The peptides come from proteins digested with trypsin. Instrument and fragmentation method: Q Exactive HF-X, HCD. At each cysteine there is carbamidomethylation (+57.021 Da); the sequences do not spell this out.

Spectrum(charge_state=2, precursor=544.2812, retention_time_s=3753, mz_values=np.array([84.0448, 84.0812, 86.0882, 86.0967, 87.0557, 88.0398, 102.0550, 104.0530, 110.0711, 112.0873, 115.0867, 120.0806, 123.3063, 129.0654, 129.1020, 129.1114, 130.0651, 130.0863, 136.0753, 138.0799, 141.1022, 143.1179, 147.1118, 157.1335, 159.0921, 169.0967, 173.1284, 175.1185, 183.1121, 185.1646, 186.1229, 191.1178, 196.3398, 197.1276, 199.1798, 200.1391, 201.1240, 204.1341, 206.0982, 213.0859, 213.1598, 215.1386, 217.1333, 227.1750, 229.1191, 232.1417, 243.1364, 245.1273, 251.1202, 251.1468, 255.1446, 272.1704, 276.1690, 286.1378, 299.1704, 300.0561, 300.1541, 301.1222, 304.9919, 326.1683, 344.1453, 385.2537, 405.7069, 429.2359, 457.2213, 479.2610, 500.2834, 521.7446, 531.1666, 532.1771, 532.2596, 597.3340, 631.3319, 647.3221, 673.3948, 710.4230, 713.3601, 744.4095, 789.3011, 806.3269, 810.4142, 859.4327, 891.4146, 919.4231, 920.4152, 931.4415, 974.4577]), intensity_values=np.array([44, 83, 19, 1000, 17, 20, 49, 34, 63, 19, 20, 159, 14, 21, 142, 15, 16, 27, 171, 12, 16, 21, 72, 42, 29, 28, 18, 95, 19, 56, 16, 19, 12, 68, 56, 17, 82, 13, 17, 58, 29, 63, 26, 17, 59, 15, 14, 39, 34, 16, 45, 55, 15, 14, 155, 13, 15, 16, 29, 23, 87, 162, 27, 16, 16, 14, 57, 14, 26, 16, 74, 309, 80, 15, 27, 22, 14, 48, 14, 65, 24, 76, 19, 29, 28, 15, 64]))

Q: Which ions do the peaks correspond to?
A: {"y(1)": 175.1185, "y(2)": 232.1417, "y(4)": 532.2596, "y(5)": 631.3319, "y(6)": 744.4095, "y(7)": 859.4327, "y(8)": 974.4577, "b(2)": 229.1191, "b(3)": 344.1453, "b(4)": 457.2213, "a(2)": 201.1240, "a(4)": 429.2359, "imm L/I": 86.0967, "imm N": 87.0557, "imm D": 88.0398, "imm R-NH3": 112.0873, "imm R": 129.1114, "imm W": 159.0921}

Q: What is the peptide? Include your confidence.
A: IDDLVNWGR
Estimated confidence: 99%
Other candidates: none